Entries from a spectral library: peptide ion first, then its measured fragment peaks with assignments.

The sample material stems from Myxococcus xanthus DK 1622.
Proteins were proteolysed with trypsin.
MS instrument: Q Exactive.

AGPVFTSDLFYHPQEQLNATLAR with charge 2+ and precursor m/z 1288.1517
226.119 6 b3
246.157 3 y2
297.192 11 a4
325.187 6 b4
427.234 4
444.261 5 a5
460.290 4 y4
472.256 6 b5
555.293 4 b6-H2O
645.367 5 y6
775.361 7 b8
870.430 5 b9-H2O
886.511 6 y8
888.447 7 b9
900.978 4 y15++
901.471 6 y15++ isotope
1015.544 4 y9
1017.503 4 b10-H2O
1035.519 7 b10
1052.522 4 y18++
1126.059 8 y19++
1198.579 6 b11
1223.648 4 y11-NH3
1224.123 4 y21++
1224.628 7 y21++ isotope
1240.665 100 y11
1279.153 7 precursor-H2O++
1279.647 14 precursor-NH3++
1307.643 8 a12
1335.637 30 b12
1377.725 40 y12
1540.787 24 y13
1687.854 16 y14
1689.832 5
1800.937 9 y15
1915.989 4 y16
2003.017 8 y17
2003.991 6
2104.054 8 y18
2251.130 5 y19
Conf.: 99%

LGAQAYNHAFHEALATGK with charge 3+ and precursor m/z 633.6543
136.076 40 Y immonium
143.118 22 a2
147.113 38 y1
155.082 18
171.113 72 b2
175.119 58
200.102 18
201.124 23
204.135 20 y2
225.160 17
242.150 17 b3
249.090 19
249.160 20
270.181 79
277.085 22
305.182 26 y3
405.144 40
450.250 37
527.788 25
528.290 29
548.320 64
560.341 17 y6
576.818 18
677.359 22
730.365 17
748.398 73
765.376 40 y14++
770.919 34
779.397 17
780.400 18
782.394 29
820.902 17 y15-NH3++
821.401 19 y15-NH3++ isotope
861.484 35
893.437 21 y17++
898.536 22
899.495 100
909.457 18
973.503 18 y9
989.527 52
Conf.: 99%

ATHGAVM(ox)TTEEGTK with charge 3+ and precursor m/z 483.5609
101.071 11
102.055 40 E immonium
110.072 100 H immonium
129.102 48 y1-H2O
130.087 11 y1-NH3
136.075 11
147.113 37 y1
155.081 37 b2-H2O
173.092 28 b2
175.119 24
183.076 32
201.087 23
294.151 7
305.182 8 y3
310.150 7 b3
310.661 11
312.119 23
365.186 25
383.155 8
400.199 12
413.225 10
417.223 27
434.227 13 y4
438.212 11 b5
530.305 11
531.313 11
537.273 27 b6
545.253 8 y5-H2O
563.269 12 y5
565.263 22
572.305 23
636.303 22
664.310 8 y6
765.352 14 y7
Conf.: 99%

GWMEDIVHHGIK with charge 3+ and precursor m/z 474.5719
104.053 48 M immonium
110.072 35 H immonium
120.081 29
129.102 45 y1-H2O
130.065 12
130.086 18 y1-NH3
132.081 98
136.076 17
143.118 8
147.113 31 y1
159.091 18 W immonium
170.061 20
175.119 23
183.149 7
185.165 14
187.087 56
188.074 13
195.087 7 internal HG
199.087 16
199.180 9
201.123 14
216.113 100 a2
233.095 31 internal ME-CO
244.108 74 b2
245.077 9 internal ED
261.091 20 internal ME
275.125 10 internal HH
317.219 14 y3
376.117 31 internal MED
454.278 27 y4
515.277 8 y9-H2O++
524.281 11 y9++
589.803 24 y10++
591.337 25 y5
690.404 20 y6
722.417 6
736.401 9
803.485 8 y7
918.516 25 y8
1047.555 9 y9
Conf.: 99%

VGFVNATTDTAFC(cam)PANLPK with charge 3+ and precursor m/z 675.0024
147.113 6 y1
165.102 22
169.097 6 internal PA
199.072 5
226.154 6 y2-H2O
244.166 39 y2
280.111 5 internal FC(cam)-CO
283.140 38 internal PAN
300.119 8
304.165 17 b3
308.106 11 internal FC(cam)
320.195 17 y6++
357.250 7 y3
368.230 17
375.240 7 a4
396.225 26 internal PANL
400.211 11 y7++
403.236 5 b4
443.170 9 internal C(cam)PAN
471.293 8 y4
489.241 5
528.261 7
539.229 5
542.330 7 y5
556.256 13
571.287 6 b6-NH3
588.314 6 b6
593.335 5
622.356 5 y6-NH3
639.382 100 y6
671.348 6 b7-H2O
703.321 6
782.387 5 y7-NH3
799.413 32 y7
905.432 6 b9
946.482 25 y8
988.474 9 b10-H2O
1017.522 5 y9
1059.501 5 b11-H2O
1077.514 6 b11
Conf.: 99%